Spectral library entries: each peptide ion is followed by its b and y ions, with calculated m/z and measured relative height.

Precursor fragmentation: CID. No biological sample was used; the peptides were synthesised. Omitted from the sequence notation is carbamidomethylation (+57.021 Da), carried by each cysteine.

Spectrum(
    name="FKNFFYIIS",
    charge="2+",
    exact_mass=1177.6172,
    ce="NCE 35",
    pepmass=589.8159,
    peakList=[(219.1339, 17, "y2"), (276.1707, 19, "b2"), (332.2180, 11, "y3"), (390.2136, 14, "b3"), (424.2105, 14, "b6++"), (480.7525, 50, "b7++"), (495.2813, 28, "y4"), (516.2817, 6, "y8++"), (537.2820, 94, "b4"), (642.3497, 8, "y5"), (684.3504, 44, "b5"), (847.4138, 36, "b6"), (903.4611, 8, "y7"), (960.4978, 100, "b7"), (1031.5560, 8, "y8"), (1073.5819, 14, "b8")]
)

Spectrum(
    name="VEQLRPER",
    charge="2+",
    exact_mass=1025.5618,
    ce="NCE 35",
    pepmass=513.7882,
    peakList=[(175.1190, 43, "y1"), (229.1183, 14, "b2"), (304.1616, 1, "y2"), (335.7034, 5, "y5++"), (357.1768, 16, "b3"), (399.7327, 100, "y6++"), (401.2143, 78, "y3"), (426.7323, 11, "b7++"), (464.2540, 38, "y7++"), (470.2609, 11, "b4"), (557.3154, 3, "y4"), (626.3621, 37, "b5"), (670.3995, 2, "y5"), (723.4148, 2, "b6"), (798.4581, 3, "y6"), (852.4574, 82, "b7")]
)

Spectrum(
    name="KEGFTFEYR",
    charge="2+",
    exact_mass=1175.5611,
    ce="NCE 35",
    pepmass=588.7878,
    peakList=[(175.1190, 2, "y1"), (258.1448, 6, "b2"), (338.1823, 82, "y2"), (431.7083, 1, "y6++"), (462.2347, 5, "b4"), (467.2249, 6, "y3"), (563.2824, 3, "b5"), (614.2933, 13, "y4"), (710.3508, 3, "b6"), (715.3409, 27, "y5"), (839.3934, 68, "b7"), (862.4094, 7, "y6"), (919.4308, 82, "y7"), (1002.4567, 5, "b8"), (1048.4734, 100, "y8")]
)

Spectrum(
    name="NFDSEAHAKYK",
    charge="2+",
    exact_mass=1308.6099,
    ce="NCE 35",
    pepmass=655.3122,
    peakList=[(262.1186, 16, "b2"), (310.1761, 14, "y2"), (323.6872, 1, "y5++"), (359.2057, 2, "y6++"), (377.1456, 5, "b3"), (401.1617, 1, "b7++"), (438.2711, 7, "y3"), (464.1776, 5, "b4"), (467.2431, 14, "y8++"), (500.7278, 1, "b9++"), (509.3082, 10, "y4"), (524.7565, 24, "y9++"), (582.2595, 18, "b10++"), (593.2202, 9, "b5"), (598.2908, 23, "y10++"), (646.3671, 100, "y5"), (664.2573, 3, "b6"), (717.4042, 15, "y6"), (801.3162, 8, "b7"), (846.4468, 10, "y7"), (872.3533, 9, "b8"), (933.4789, 24, "y8"), (1000.4483, 14, "b9"), (1048.5059, 24, "y9"), (1163.5116, 7, "b10")]
)

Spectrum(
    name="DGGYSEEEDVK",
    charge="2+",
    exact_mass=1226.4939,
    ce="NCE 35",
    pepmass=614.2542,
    peakList=[(230.0771, 11, "b3"), (246.1812, 8, "y2"), (361.2082, 6, "y3"), (374.6716, 2, "y6++"), (393.1405, 17, "b4"), (480.1725, 7, "b5"), (490.2508, 9, "y4"), (499.7193, 5, "y8++"), (528.2300, 6, "y9++"), (556.7407, 3, "y10++"), (619.2933, 3, "y5"), (738.2577, 4, "b7"), (748.3359, 22, "y6"), (835.3680, 100, "y7"), (867.3003, 3, "b8"), (982.3272, 9, "b9"), (998.4313, 10, "y8"), (1055.4528, 4, "y9"), (1081.3956, 11, "b10")]
)

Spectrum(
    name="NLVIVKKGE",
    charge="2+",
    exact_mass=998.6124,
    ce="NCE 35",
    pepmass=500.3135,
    peakList=[(205.0819, 3, "y2"), (228.1343, 29, "b2"), (231.1396, 6, "y4++"), (327.2027, 57, "b3"), (333.1768, 10, "y3"), (334.2287, 2, "b6++"), (337.2158, 2, "y6++"), (386.7500, 46, "y7++"), (398.2762, 3, "b7++"), (426.7869, 5, "b8++"), (440.2867, 11, "b4"), (443.2920, 26, "y8++"), (461.2718, 23, "y4"), (539.3552, 3, "b5"), (560.3402, 36, "y5"), (667.4501, 2, "b6"), (673.4243, 100, "y6"), (772.4927, 74, "y7"), (795.5451, 5, "b7"), (852.5665, 2, "b8")]
)

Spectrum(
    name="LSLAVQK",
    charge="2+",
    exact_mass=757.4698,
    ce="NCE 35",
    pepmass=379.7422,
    peakList=[(147.1128, 4, "y1"), (201.1234, 41, "b2"), (275.1714, 3, "y2"), (279.6841, 4, "y5++"), (314.2074, 3, "b3"), (374.2398, 9, "y3"), (445.2769, 28, "y4"), (484.3130, 3, "b5"), (558.3610, 100, "y5"), (612.3715, 3, "b6"), (645.3930, 32, "y6")]
)

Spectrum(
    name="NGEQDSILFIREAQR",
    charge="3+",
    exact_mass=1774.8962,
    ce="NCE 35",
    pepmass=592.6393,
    peakList=[(172.0717, 1, "b2"), (301.1143, 13, "b3"), (330.1828, 2, "y5++"), (386.7249, 5, "y6++"), (429.1729, 2, "b4"), (460.2591, 17, "y7++"), (503.2572, 2, "y4"), (516.8011, 13, "y8++"), (544.1998, 3, "b5"), (573.3431, 14, "y9++"), (616.8591, 25, "y10++"), (674.3726, 54, "y11++"), (738.4019, 100, "y12++"), (802.9232, 26, "y13++"), (831.4339, 16, "y14++")]
)

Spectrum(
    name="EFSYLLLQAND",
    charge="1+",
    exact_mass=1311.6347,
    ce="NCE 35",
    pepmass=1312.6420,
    peakList=[(447.1834, 3, "y4"), (527.2136, 2, "b4"), (560.2675, 13, "y5"), (640.2977, 6, "b5"), (673.3515, 13, "y6"), (753.3818, 36, "b6"), (786.4356, 8, "y7"), (866.4658, 67, "b7"), (949.4989, 10, "y8"), (994.5244, 58, "b8"), (1036.5310, 8, "y9"), (1065.5615, 100, "b9"), (1179.6045, 35, "b10"), (1183.5994, 2, "y10")]
)

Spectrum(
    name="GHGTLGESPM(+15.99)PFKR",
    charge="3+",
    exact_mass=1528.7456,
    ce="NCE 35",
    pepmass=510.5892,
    peakList=[(175.1190, 3, "y1"), (195.0876, 19, "b2"), (252.1091, 2, "b3"), (274.1712, 5, "y4++"), (347.6889, 2, "y5++"), (353.1568, 3, "b4"), (370.1721, 1, "b8++"), (396.2153, 35, "y6++"), (418.6985, 2, "b9++"), (439.7313, 54, "y7++"), (450.2823, 2, "y3"), (466.2408, 6, "b5"), (492.2162, 8, "b10++"), (504.2526, 11, "y8++"), (523.2623, 2, "b6"), (532.7633, 10, "y9++"), (547.3351, 24, "y4"), (589.3054, 9, "y10++"), (614.2768, 2, "b12++"), (639.8292, 11, "y11++"), (652.3049, 20, "b7"), (668.3399, 100, "y12++"), (678.3243, 1, "b13++"), (694.3705, 3, "y5"), (739.3369, 12, "b8"), (791.4233, 6, "y6"), (878.4553, 2, "y7"), (983.4251, 1, "b10")]
)

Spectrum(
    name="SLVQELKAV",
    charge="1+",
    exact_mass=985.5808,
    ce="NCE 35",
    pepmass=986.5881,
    peakList=[(317.2183, 2, "y3"), (428.2504, 3, "b4"), (430.3024, 5, "y4"), (557.2930, 22, "b5"), (559.3450, 3, "y5"), (670.3770, 38, "b6"), (687.4036, 4, "y6"), (786.4720, 2, "y7"), (798.4720, 8, "b7"), (869.5091, 100, "b8")]
)

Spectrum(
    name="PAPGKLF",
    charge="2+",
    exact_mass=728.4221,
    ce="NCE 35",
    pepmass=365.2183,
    peakList=[(166.0863, 3, "y1"), (169.0972, 39, "b2"), (279.1703, 2, "y2"), (281.1734, 19, "y5++"), (282.6788, 6, "b6++"), (451.2664, 1, "b5"), (464.2867, 2, "y4"), (561.3395, 100, "y5"), (564.3504, 2, "b6"), (632.3766, 3, "y6")]
)

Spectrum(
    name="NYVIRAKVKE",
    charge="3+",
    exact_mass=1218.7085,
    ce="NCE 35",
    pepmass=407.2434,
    peakList=[(148.0604, 3, "y1"), (278.1135, 10, "b2"), (359.2057, 2, "b6++"), (365.7321, 3, "y6++"), (375.2238, 4, "y3"), (377.1819, 4, "b3"), (422.2742, 17, "y7++"), (423.2532, 10, "b7++"), (471.8084, 100, "y8++"), (472.7874, 55, "b8++"), (490.2660, 2, "b4"), (503.3188, 6, "y4"), (536.8349, 6, "b9++"), (553.3400, 30, "y9++"), (574.3559, 2, "y5")]
)

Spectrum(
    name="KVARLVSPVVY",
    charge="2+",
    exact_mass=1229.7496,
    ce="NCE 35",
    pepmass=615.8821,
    peakList=[(281.1496, 4, "y2"), (426.2767, 3, "b8++"), (455.3089, 1, "b4"), (466.7818, 2, "y8++"), (475.8109, 33, "b9++"), (477.2708, 5, "y4"), (502.3004, 2, "y9++"), (525.3452, 100, "b10++"), (564.3028, 6, "y5"), (568.3929, 1, "b5"), (667.4614, 12, "b6"), (754.4934, 6, "b7"), (950.6146, 14, "b9"), (1003.5935, 3, "y9"), (1049.6830, 2, "b10"), (1102.6619, 3, "y10")]
)